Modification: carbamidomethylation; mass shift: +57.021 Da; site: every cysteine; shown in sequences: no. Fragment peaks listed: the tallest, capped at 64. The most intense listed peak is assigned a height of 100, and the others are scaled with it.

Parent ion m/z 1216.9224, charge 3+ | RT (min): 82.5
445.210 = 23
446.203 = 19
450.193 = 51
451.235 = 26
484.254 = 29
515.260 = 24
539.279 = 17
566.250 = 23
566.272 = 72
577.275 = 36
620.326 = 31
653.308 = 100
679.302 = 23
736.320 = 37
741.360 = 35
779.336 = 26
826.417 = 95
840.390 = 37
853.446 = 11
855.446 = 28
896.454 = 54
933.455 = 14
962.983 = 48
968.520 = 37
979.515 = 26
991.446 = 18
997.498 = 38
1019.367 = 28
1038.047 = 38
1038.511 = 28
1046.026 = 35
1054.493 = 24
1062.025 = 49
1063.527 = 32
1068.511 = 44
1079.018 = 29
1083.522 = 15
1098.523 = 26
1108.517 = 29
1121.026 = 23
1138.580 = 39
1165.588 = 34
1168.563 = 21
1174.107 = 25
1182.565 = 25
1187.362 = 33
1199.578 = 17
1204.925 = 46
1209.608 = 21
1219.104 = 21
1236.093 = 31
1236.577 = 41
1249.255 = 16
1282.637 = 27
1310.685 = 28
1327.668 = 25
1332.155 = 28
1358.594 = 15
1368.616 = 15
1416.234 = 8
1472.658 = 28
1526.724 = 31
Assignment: WTNLDPVSGQLVTDPDALAALNANTTMWSPYMR (prob. 0.90)
Modifications: none; Molecular formula: C161H246N42O51S2; Monoisotopic mass: 3647.7389 Da; Bond coverage: 9 of 32; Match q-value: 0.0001; Species: Flavobacterium johnsoniae; Measured neutral mass: 3647.745 Da; Order not shown by the fragments: W1-L4, D5-V7, S8-Q10, L11-V12, T13-D14, P15-L21, A23-W28, P30-R33
Assignments: 566.272 (y4); 653.308 (y5); 679.302 (y11^2+); 736.320 (y12^2+); 1062.025 (y19^2+); 515.260 (b4); 826.417 (b7); 1098.523 (b10); 1310.685 (b12); 1526.724 (b14); 539.279 (internal PDALAA)

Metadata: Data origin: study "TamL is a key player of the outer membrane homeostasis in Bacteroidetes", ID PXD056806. Sample from Flavobacterium johnsoniae. Proteins were digested with trypsin. The measurements were made on timsTOF Pro.